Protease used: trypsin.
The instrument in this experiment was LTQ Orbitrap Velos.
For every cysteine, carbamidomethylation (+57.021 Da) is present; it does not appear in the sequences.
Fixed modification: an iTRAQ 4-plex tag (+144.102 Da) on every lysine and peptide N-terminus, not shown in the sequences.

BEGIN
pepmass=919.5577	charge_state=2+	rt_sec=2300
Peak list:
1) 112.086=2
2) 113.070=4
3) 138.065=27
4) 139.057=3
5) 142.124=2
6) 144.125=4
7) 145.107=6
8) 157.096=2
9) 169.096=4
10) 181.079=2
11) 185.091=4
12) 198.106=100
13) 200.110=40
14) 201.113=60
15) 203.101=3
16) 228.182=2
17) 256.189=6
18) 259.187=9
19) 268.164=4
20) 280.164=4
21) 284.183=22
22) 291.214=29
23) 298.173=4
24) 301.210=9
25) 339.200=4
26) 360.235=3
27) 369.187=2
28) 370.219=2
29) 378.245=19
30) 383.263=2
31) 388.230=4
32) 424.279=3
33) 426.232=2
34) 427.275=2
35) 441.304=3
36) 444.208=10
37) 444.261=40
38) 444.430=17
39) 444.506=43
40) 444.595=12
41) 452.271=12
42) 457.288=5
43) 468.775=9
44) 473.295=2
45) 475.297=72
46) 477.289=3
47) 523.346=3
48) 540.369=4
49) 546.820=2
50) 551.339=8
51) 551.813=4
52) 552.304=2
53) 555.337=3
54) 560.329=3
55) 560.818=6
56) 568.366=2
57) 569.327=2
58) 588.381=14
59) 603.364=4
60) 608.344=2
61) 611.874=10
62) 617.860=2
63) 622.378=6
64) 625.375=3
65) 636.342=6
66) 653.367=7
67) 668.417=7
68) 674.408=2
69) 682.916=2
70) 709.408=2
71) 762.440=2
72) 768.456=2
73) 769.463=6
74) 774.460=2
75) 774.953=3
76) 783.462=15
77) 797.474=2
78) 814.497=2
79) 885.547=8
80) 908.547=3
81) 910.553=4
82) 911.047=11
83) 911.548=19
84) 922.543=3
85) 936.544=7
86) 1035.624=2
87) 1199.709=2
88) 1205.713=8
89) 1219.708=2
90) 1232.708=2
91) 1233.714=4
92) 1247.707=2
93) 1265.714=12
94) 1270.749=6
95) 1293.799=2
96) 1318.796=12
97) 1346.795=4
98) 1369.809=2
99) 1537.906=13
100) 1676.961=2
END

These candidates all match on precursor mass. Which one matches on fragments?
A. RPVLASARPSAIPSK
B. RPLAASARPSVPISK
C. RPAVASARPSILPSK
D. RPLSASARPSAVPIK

C, i.e. RPAVASARPSILPSK. Compare the matched b and y ions: 10 for A, 8 for B, 16 for C and 5 for D.

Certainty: very high
Fragment annotation:
mz,ion
112.086,imm. R-NH3
145.107,whole tag
268.164,int(PAV)
280.164,int(PSI-H2O)
291.214,y1
298.173,int(PSI)
301.210,b1
339.200,int(PAVA)
360.235,y2-H2O
378.245,y2
426.232,int(PAVAS)
441.304,a3
452.271,b3-NH3
457.288,y3-H2O
468.775,b8-NH3++
475.297,y3
477.289,b8++
540.369,a4
551.339,b4-NH3
560.329,b10-H2O++
560.818,b10-NH3++
568.366,b4
569.327,b10++
588.381,y4
622.378,b5-NH3
709.408,b6-NH3
769.463,y14++
774.460,b14++
774.953,b14++ 13C
797.474,b7
885.547,y7
910.553,prec-H2O++
911.047,prec-NH3++
911.548,prec-NH3++ 13C
936.544,b8-NH3
1199.709,y10
1232.708,b11-H2O
1233.714,b11-NH3
1270.749,y11
1346.795,b12-NH3
1369.809,y12
1537.906,y14